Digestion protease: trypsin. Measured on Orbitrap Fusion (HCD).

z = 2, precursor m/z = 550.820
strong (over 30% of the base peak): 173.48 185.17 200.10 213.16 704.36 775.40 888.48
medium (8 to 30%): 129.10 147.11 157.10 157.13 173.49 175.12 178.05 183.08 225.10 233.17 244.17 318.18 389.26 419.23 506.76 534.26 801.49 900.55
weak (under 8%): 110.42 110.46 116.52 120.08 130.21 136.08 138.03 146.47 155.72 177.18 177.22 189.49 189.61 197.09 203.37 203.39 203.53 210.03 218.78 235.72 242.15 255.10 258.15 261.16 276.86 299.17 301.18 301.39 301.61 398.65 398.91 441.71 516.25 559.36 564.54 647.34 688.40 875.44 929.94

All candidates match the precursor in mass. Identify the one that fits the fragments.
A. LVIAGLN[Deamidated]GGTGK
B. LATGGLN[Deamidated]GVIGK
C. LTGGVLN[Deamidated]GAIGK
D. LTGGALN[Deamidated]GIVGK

Pick A, LVIAGLN[Deamidated]GGTGK.

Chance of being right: 99%
Matched peaks:
129.10 y(1)-H2O
147.11 y(1)
185.17 a(2)
213.16 b(2)
242.15 IAG internal
419.23 y(5)
516.25 y(6)-H2O
534.26 y(6)
647.34 y(7)
704.36 y(8)
775.40 y(9)
888.48 y(10)